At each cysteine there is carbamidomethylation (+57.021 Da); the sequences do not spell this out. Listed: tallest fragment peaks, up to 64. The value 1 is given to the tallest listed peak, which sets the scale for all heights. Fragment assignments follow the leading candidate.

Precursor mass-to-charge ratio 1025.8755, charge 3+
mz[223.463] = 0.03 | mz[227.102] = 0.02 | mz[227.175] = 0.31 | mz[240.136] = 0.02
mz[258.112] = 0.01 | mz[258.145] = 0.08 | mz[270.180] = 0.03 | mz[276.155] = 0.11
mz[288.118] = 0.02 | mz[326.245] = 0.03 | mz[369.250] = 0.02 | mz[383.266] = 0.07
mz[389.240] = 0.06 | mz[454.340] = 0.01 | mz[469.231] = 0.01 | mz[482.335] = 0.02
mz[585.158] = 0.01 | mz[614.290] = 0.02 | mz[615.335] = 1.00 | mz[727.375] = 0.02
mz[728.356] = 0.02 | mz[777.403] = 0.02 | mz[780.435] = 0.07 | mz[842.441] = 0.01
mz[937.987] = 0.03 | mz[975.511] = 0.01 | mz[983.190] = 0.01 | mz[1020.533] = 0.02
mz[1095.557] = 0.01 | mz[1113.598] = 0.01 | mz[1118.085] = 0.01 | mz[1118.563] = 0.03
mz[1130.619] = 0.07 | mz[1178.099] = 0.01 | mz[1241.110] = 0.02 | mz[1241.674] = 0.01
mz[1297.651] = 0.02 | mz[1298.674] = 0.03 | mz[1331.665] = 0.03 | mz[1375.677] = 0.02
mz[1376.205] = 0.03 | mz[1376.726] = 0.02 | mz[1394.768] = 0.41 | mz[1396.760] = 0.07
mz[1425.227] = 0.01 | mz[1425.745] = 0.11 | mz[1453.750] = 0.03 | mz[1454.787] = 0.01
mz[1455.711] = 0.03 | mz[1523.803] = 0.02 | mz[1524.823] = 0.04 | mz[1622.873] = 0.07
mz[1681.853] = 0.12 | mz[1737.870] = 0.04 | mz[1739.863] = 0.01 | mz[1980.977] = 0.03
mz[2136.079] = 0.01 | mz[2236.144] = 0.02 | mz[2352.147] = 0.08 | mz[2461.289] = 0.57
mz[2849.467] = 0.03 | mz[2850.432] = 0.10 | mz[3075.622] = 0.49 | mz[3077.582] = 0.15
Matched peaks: 227.102 is int. EP, 227.175 is b2, 258.145 is y2-H2O, 270.180 is int. IVG, 276.155 is y2, 326.245 is b3, 369.250 is int. IVGV, 383.266 is b4, 389.240 is y3, 454.340 is a5, 469.231 is int. PEIE, 482.335 is b5, 615.335 is y5, 727.375 is b13^2, 937.987 is y16^2, 1113.598 is y9, 1130.619 is b10, 1297.651 is y22^2, 1375.677 is y24^2, 1394.768 is y12, 1425.227 is y25^2, 1425.745 is a13, 1453.750 is b13, 1523.803 is y13, 1622.873 is y14, 1681.853 is b15, 2352.147 is y20, 2461.289 is b22, 2849.467 is y25, 3075.622 is precursor
Likeliest peptide: IIVGVNKYQDAHDVEPALNRIDPEIEK [very strong]
Modified residues: none | Elemental formula: C136H219N37O44 | Calculated monoisotopic mass: 3074.6037 Da | Precursor error: +0.3 ppm | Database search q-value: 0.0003 | Protein match: Methylmalonyl-CoA mutase, large subunit (mut, A0A060HUM7) | Residues: 440-466

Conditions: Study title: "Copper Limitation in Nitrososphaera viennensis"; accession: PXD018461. Species: Nitrososphaera viennensis EN76. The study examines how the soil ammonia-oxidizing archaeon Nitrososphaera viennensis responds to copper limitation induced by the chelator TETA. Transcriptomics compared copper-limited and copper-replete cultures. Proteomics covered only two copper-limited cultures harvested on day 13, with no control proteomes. Conditions of this sample: strain: EN76; material: cells; treatment: copper limitation (TETA chelator); time: 13 days; extract: TRIzol protein extract. The protease here was trypsin. The mass spectrometer was Q Exactive Plus. Charge deconvolution was applied to those fragments whose charge was readable.